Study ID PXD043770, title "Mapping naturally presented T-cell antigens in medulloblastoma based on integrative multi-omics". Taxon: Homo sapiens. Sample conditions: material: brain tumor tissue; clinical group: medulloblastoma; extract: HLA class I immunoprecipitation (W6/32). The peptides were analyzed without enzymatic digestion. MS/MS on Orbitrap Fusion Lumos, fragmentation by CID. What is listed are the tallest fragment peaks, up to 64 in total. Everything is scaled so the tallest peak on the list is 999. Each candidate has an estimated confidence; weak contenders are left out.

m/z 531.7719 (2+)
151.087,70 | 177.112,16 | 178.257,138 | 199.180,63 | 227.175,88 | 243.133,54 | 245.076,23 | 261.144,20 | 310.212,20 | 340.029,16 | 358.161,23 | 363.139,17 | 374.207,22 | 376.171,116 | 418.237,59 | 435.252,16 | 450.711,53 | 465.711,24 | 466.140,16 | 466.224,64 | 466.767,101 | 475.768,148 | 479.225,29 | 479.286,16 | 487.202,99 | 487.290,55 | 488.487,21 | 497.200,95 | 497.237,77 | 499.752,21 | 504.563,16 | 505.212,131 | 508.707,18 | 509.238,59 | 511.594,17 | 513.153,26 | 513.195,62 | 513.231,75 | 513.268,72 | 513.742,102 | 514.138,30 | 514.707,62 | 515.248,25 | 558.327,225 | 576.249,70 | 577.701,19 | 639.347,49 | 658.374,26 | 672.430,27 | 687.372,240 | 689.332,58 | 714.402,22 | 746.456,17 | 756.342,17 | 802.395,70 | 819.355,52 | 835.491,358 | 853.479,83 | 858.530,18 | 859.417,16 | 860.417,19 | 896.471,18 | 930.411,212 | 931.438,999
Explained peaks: {"y2 +EL": 261.144, "y3 +D": 376.171, "y4 +E": 505.212, "y5 +A": 576.249, "y6 +L": 689.332, "b3 +LPY": 374.207, "b4 +L": 487.290, "b5 +A": 558.327, "b6 +E": 687.372, "b7 +D": 802.395, "b8 +E": 931.438, "y2-H2O": 243.133, "y3-H2O": 358.161, "y4-H2O": 487.202, "internal-ED": 245.076}
ID: LPYLAEDEL [0.99]
Mods: none; Calculated monoisotopic mass: 1061.5281 Da; Error: +1.1 ppm; Intensity explained: 45%; Protein match: Platelet glycoprotein Ib beta chain (GP1BB, P13224)